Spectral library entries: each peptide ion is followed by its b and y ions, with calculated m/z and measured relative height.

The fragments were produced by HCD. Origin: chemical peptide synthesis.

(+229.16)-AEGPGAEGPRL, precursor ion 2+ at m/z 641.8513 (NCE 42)
132.102 <10> = y1, 288.203 <20> = y2, 301.207 <490> = b1, 385.256 <100> = y3, 398.719 <10> = y8++, 430.250 <589> = b2, 442.277 <869> = y4, 487.271 <320> = b3, 571.320 <40> = y5, 576.304 <100> = b10++
584.324 <30> = b4, 641.346 <400> = b5, 642.357 <999> = y6, 699.378 <30> = y7, 712.383 <340> = b6, 796.431 <100> = y8, 841.425 <310> = b7, 853.453 <310> = y9, 898.447 <170> = b8, 982.495 <110> = y10

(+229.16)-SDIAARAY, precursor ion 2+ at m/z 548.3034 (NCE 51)
182.081 <110> = y1, 253.118 <40> = y2, 317.202 <80> = b1, 409.219 <20> = y3, 432.229 <999> = b2, 480.257 <20> = y4, 545.313 <360> = b3, 551.294 <30> = y5, 616.350 <250> = b4, 664.378 <80> = y6
687.387 <50> = b5, 779.405 <10> = y7

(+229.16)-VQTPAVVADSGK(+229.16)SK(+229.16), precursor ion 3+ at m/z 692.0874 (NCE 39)
329.239 <590> = b1, 376.276 <164> = y1, 410.786 <33> = y3++, 439.297 <82> = y4++, 457.297 <622> = b2, 463.308 <197> = y2, 482.813 <999> = y5++, 540.327 <147> = y6++, 558.345 <491> = b3, 575.845 <131> = y7++
625.379 <115> = y8++, 674.914 <65> = y9++, 710.432 <49> = y10++, 726.435 <295> = b5, 758.959 <475> = y11++, 806.477 <98> = b12++, 809.482 <164> = y12++, 820.566 <33> = y3, 825.503 <180> = b6, 849.993 <33> = b13++
873.512 <82> = y13++, 877.587 <49> = y4, 924.572 <82> = b7, 964.619 <131> = y5, 1079.646 <82> = y6, 1110.636 <131> = b9, 1150.683 <164> = y7, 1249.752 <98> = y8, 1348.820 <16> = y9, 1516.910 <49> = y11

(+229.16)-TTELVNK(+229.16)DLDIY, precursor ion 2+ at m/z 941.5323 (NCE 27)
331.218 <40> = b1, 432.266 <20> = b2, 561.308 <70> = b3, 622.884 <50> = b7++, 674.392 <60> = b4, 680.398 <300> = b8++, 736.940 <100> = b9++, 773.461 <70> = b5, 794.453 <999> = b10++, 850.995 <390> = b11++
887.504 <20> = b6, 995.561 <20> = y6, 1109.604 <70> = y7, 1208.672 <40> = y8, 1321.756 <30> = y9, 1450.799 <10> = y10, 1551.847 <40> = y11

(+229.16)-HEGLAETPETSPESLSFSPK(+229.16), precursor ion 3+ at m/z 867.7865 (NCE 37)
237.168 <30> = y2++, 277.150 <20> = b3++, 333.692 <60> = b4++, 367.229 <130> = b1, 369.211 <70> = b5++, 376.276 <260> = y1, 433.732 <120> = b6++, 473.328 <999> = y2, 484.256 <120> = b7++, 496.272 <140> = b2
532.782 <20> = b8++, 553.293 <110> = b3, 560.361 <410> = y3, 597.304 <60> = b9++, 610.840 <20> = y9++, 647.827 <20> = b10++, 666.377 <210> = b4, 691.344 <20> = b11++, 707.429 <220> = y4, 737.414 <200> = b5
794.461 <380> = y5, 866.457 <310> = b6, 907.545 <60> = y6, 967.505 <280> = b7, 994.577 <70> = y7, 1123.620 <20> = y8, 1193.600 <60> = b9, 1220.672 <70> = y9, 1294.648 <20> = b10, 1307.704 <10> = y10
1381.680 <30> = b11

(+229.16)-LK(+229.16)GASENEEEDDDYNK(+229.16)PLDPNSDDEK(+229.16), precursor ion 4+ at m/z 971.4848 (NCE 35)
343.254 <40> = b1, 350.760 <30> = b2++, 376.276 <120> = y1, 379.270 <20> = b3++, 414.789 <60> = b4++, 458.305 <40> = b5++, 505.318 <210> = y2, 517.254 <50> = y7++, 522.826 <110> = b6++, 574.767 <10> = y8++
579.848 <140> = b7++, 620.345 <150> = y3, 644.369 <200> = b8++, 679.836 <30> = y10++, 700.512 <30> = b2, 708.890 <200> = b9++, 735.372 <60> = y4, 757.534 <10> = b3, 773.412 <120> = b10++, 822.404 <110> = y5
828.571 <20> = b4, 830.925 <160> = b11++, 842.425 <280> = b16+++, 858.464 <50> = y11++, 874.776 <30> = b17+++, 888.439 <140> = b12++, 912.471 <60> = b18+++, 936.447 <50> = y6, 945.952 <240> = b13++, 950.813 <599> = b19+++
997.018 <110> = y13++, 1021.178 <10> = b21+++, 1027.484 <60> = b14++, 1033.500 <999> = y7, 1044.645 <30> = b6, 1054.531 <60> = y14++, 1084.505 <70> = b15++, 1088.531 <20> = b23+++, 1112.045 <40> = y15++, 1126.874 <20> = b24+++
1148.527 <90> = y8, 1158.688 <30> = b7, 1169.558 <30> = y16++, 1234.079 <30> = y17++, 1261.611 <30> = y9, 1263.134 <100> = b16++, 1287.731 <30> = b8, 1298.601 <20> = y18++, 1311.661 <20> = b17++, 1358.664 <180> = y10
1363.122 <10> = y19++, 1420.143 <10> = y20++, 1425.716 <100> = b19++, 1563.699 <10> = y23++, 1660.843 <20> = b11, 1890.897 <20> = b13

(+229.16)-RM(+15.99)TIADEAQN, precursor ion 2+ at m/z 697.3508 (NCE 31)
133.061 <120> = y1, 261.119 <220> = y2, 332.156 <60> = y3, 386.271 <40> = b1, 409.741 <50> = b5++, 461.199 <60> = y4, 467.255 <999> = b6++, 531.776 <350> = b7++, 533.307 <10> = b2, 567.295 <290> = b8++
631.324 <879> = b9++, 634.354 <20> = b3, 647.263 <20> = y6, 747.438 <30> = b4, 818.476 <20> = b5, 933.503 <60> = b6, 1062.545 <40> = b7, 1133.582 <70> = b8, 1261.641 <20> = b9

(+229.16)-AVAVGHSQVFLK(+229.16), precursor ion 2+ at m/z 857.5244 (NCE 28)
301.207 <410> = b1, 376.276 <679> = y1, 400.276 <699> = b2, 471.313 <709> = b3, 489.360 <330> = y2, 490.280 <80> = b8++, 539.814 <180> = b9++, 544.327 <60> = y7++, 570.381 <999> = b4, 613.348 <130> = b10++
627.403 <539> = b5, 636.428 <579> = y3, 657.890 <90> = y10++, 707.424 <200> = y11++, 735.497 <210> = y4, 764.462 <390> = b6, 851.494 <190> = b7, 863.555 <170> = y5, 950.587 <569> = y6, 979.552 <180> = b8
1078.621 <270> = b9, 1087.646 <250> = y7, 1144.668 <849> = y8, 1225.689 <180> = b10, 1243.736 <280> = y9, 1314.773 <420> = y10, 1338.773 <260> = b11, 1413.842 <110> = y11

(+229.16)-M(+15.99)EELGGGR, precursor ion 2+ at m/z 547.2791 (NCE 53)
175.119 <999> = y1, 232.140 <50> = y2, 289.162 <80> = y3, 346.183 <180> = y4, 459.267 <300> = y5, 588.310 <170> = y6, 717.353 <150> = y7

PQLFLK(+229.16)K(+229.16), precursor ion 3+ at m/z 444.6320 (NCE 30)
226.119 <360> = b2, 339.203 <70> = b3, 367.270 <140> = y2++, 376.276 <80> = y1, 423.812 <220> = y3++, 486.271 <10> = b4, 497.347 <569> = y4++, 553.889 <999> = y5++, 617.918 <380> = y6++

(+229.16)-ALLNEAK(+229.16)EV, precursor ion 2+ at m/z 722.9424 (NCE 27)
301.207 <519> = b1, 414.291 <519> = b2, 527.375 <410> = b3, 599.882 <589> = b7++, 604.387 <130> = y3, 641.418 <120> = b4, 664.403 <999> = b8++, 675.424 <320> = y4, 770.461 <290> = b5, 804.466 <110> = y5
841.498 <90> = b6, 918.509 <250> = y6, 1031.593 <180> = y7, 1144.677 <150> = y8

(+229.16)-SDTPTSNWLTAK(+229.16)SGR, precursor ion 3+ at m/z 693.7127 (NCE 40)
175.119 <829> = y1, 232.140 <60> = y2, 317.202 <170> = b1, 319.172 <140> = y3, 432.229 <999> = b2, 481.303 <100> = y7++, 533.277 <719> = b3, 574.343 <100> = y8++, 631.364 <100> = y9++, 674.880 <90> = y10++
676.430 <80> = y4, 725.404 <100> = y11++, 731.377 <230> = b5, 747.467 <180> = y5, 773.931 <360> = y12++, 818.409 <220> = b6, 824.454 <190> = y13++, 848.515 <509> = y6, 932.452 <699> = b7, 953.010 <180> = b14++
1118.532 <160> = b8, 1147.678 <160> = y8, 1231.616 <170> = b9, 1261.721 <90> = y9, 1348.753 <100> = y10, 1546.854 <100> = y12

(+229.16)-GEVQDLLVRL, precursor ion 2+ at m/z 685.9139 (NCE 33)
416.234 <200> = b2, 613.440 <799> = y5, 620.367 <400> = b9++, 758.388 <999> = b5, 871.472 <200> = b6

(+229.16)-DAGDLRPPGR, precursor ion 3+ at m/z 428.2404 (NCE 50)
165.100 <50> = y3++, 175.119 <959> = y1, 213.627 <150> = y4++, 232.140 <170> = y2, 291.677 <30> = y5++, 329.193 <839> = y3, 345.197 <779> = b1, 348.219 <80> = y6++, 416.234 <310> = b2, 426.246 <999> = y4
473.256 <320> = b3, 588.283 <619> = b4, 701.367 <20> = b5